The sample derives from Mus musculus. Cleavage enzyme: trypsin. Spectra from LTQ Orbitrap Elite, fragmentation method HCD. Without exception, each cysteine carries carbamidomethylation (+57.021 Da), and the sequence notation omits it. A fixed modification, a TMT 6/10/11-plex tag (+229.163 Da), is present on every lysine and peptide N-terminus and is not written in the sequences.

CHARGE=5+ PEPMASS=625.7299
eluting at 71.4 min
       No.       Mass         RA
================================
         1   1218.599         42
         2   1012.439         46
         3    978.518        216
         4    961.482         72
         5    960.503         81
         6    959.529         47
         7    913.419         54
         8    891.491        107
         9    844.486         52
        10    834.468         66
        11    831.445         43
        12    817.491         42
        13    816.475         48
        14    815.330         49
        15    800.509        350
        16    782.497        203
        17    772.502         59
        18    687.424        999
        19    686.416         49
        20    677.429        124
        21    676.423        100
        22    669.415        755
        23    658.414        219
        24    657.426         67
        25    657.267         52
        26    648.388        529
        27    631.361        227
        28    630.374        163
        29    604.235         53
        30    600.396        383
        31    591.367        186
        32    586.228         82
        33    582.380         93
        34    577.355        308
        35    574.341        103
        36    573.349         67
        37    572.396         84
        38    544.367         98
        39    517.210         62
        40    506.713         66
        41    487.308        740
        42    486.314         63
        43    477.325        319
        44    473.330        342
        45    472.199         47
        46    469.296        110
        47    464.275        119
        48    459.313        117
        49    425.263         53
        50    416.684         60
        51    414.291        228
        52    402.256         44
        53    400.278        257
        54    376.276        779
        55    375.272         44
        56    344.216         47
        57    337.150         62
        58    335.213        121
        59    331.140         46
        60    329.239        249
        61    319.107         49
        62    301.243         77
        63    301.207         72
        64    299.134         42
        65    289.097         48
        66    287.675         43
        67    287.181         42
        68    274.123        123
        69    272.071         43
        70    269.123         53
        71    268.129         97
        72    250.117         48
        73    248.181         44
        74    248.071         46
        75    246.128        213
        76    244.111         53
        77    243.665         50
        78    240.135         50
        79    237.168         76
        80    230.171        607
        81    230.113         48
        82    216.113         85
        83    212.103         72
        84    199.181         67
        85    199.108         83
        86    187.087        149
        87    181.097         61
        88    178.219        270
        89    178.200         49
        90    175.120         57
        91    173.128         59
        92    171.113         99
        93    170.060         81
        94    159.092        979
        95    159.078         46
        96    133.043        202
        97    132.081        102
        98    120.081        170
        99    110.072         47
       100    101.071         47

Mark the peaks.
b5 at 687.424; imm W at 159.092; y1 at 376.276; b5-H2O at 669.415; b3 at 487.308; whole tag at 230.171; y4 at 648.388; b4 at 600.396; b6 at 800.509; y2 at 477.325; b2 at 400.278; b1 at 329.239; y4-NH3 at 631.361; y7 at 978.518; internal CL-CO at 246.128; b6-H2O at 782.497; imm C(cam) at 133.043; y3 at 591.367; y4-H2O at 630.374; internal CL at 274.123; a3 at 459.313; b3-H2O at 469.296; y6 at 891.491; y3-NH3 at 574.341; internal PT-CO at 171.113; b4-H2O at 582.380; internal GW-CO at 216.113; a4 at 572.396; internal PT at 199.108; y7-H2O at 960.503; a1 at 301.243; internal TQ-H2O at 212.103; y5 at 834.468; internal PTSCA at 517.210; internal PT-H2O at 181.097; internal GW at 244.111; internal SCA at 319.107; internal TQ at 230.113; internal QC at 289.097; imm Q at 101.071; internal SC at 248.071; internal AS at 159.078; internal SGW at 331.140; y3-NH3++ at 287.675; y3-H2O++ at 287.181

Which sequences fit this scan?
VASISLPTSCASAGTQCLISGWGNTK
Match probability: 0.99

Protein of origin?
Serine protease 1 (PRSS1, P00760, Bos taurus), residues 123 to 148.

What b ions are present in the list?
b1, b2, b3, b4, b5 and b6.

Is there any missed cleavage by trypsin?
None.

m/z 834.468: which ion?
m/z 834.468 represents y5, namely the last 5 residues (WGNTK), charge 1+.